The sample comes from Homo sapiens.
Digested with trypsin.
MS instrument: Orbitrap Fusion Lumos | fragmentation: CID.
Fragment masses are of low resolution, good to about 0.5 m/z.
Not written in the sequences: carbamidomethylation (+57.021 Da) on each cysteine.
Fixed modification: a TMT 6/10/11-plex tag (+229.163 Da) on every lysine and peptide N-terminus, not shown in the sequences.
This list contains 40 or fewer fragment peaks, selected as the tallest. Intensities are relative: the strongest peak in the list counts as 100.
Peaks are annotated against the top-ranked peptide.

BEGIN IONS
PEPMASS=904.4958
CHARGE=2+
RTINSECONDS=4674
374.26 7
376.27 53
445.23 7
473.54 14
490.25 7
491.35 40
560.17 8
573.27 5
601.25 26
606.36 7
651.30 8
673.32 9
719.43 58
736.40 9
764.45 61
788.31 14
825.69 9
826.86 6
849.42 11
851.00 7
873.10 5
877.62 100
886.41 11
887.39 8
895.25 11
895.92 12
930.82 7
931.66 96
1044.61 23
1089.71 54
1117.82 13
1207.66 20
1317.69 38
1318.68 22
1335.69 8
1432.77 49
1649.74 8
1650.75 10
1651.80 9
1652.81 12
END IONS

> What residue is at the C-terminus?
Lysine, i.e. K.

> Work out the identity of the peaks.
b2 = 374.26; y1 = 376.27; a3 = 445.23; y2 = 491.35; a4 = 573.27; b4 = 601.25; y3 = 606.36; y4 = 719.43; a5 = 736.40; b5 = 764.45; b6 = 877.62; y6 = 931.66; y7 = 1044.61; b8 = 1089.71; y8 = 1207.66; b10 = 1317.69; y9 = 1335.69; b11 = 1432.77

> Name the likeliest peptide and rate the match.
  GSVQYLPDLDDK (99%)